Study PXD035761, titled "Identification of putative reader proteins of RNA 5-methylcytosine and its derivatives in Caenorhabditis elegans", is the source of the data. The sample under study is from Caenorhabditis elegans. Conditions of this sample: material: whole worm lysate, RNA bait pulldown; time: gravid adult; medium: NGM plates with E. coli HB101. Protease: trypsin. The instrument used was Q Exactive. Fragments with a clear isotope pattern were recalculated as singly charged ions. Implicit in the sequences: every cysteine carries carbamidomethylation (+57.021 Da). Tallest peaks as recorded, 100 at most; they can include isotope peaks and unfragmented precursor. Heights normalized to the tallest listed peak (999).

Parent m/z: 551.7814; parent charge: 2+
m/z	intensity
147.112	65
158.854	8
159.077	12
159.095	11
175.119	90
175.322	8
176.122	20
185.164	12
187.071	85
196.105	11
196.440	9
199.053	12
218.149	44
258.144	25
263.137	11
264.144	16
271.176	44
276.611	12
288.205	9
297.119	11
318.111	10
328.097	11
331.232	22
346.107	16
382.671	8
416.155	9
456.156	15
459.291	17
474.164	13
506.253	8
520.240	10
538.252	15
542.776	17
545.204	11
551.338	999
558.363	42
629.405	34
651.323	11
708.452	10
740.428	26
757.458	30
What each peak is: 147.112 [y1]; 159.077 [internal GE-CO]; 187.071 [internal GE]; 199.053 [b2-H2O]; 218.149 [y2]; 271.176 [y5-NH3++]; 318.111 [a3]; 328.097 [b3-H2O]; 331.232 [y3]; 346.107 [b3]; 456.156 [b4-H2O]; 459.291 [y4]; 474.164 [b4]; 542.776 [parent-H2O++]; 545.204 [b5]; 558.363 [y5]; 629.405 [y6]; 740.428 [y7-NH3]; 757.458 [y7]
Peptide candidates:
1. [+27.9949]-MGEQAVQLAK | good
Precursor error: -0.5 ppm | Share of listed intensity explained: 28% | Source protein: Propionyl-CoA carboxylase alpha chain, mitochondrial (pcca-1, Q19842) | Observed mass: 1101.548 Da | Residues the ladder does not order: M1-E3